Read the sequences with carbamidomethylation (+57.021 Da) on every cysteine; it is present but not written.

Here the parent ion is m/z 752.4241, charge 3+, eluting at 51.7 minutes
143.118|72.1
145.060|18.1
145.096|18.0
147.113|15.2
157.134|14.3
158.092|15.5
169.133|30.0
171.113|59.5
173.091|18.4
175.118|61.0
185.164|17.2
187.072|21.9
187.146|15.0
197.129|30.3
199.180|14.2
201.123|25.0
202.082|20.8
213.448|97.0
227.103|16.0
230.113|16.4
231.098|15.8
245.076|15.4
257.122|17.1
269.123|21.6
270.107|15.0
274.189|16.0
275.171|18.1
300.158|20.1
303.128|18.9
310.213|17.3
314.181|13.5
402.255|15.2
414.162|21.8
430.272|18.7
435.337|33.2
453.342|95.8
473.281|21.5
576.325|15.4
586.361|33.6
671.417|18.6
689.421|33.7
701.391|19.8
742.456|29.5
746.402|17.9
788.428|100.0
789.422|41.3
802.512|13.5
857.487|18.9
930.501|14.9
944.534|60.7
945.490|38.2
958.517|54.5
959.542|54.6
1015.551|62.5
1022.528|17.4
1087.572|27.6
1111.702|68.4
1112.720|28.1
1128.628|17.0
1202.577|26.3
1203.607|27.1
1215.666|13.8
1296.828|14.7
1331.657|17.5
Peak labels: 147.113 y1, 275.171 y3, 576.325 y6, 689.421 y7, 802.512 y8, 1111.702 y11, 1296.828 y13, 145.060 b2, 202.082 b3, 303.128 b4, 201.123 y2-NH3, 671.417 y7-H2O, 414.162 b5-H2O
Leading candidate: SGGTEGTQLQGKPVILLTTVGAK, 0.90
Modifications: none; Theoretical neutral mass: 2254.2533 Da; Precursor mass error: -1.2 ppm; Matched intensity: 16%; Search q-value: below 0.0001; Protein's organism: Mycobacterium tuberculosis
Likely co-fragmented peptide: TAGGSLASDAQLAALR (2+, m/z 751.40): 173.091 b2, 175.118 y1, 230.113 b3, 742.456 y7, 857.487 y8, 1015.551 y10, 1128.628 y11, 1215.666 y12

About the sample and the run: Sample source (organism): Mycobacterium tuberculosis. enzyme=trypsin. Spectra were acquired on Q Exactive.